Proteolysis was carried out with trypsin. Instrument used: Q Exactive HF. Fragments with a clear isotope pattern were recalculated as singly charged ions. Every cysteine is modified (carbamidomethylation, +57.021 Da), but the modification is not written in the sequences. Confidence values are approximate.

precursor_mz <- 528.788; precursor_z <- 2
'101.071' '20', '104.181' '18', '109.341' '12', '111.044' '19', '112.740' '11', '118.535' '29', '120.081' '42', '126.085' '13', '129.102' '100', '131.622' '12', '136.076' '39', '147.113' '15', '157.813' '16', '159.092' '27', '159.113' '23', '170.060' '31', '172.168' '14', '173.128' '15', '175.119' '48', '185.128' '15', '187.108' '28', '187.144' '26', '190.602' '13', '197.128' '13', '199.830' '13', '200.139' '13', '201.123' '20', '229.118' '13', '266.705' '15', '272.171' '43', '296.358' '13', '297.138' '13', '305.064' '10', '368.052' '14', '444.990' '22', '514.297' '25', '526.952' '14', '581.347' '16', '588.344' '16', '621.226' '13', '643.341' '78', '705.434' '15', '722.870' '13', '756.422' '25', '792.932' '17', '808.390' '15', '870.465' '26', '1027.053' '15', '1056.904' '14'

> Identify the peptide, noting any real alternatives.
VSNLEELPR, very strong, 99%

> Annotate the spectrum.
643.34  y5
175.12  y1
272.17  y2
187.11  b2
870.47  y7
756.42  y6
514.30  y4
159.11  a2

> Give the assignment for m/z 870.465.
Peak m/z 870.465 -> y7: the last 7 residues (NLEELPR), charge 1+.

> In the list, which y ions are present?
y1, y2, y4, y5, y6 and y7.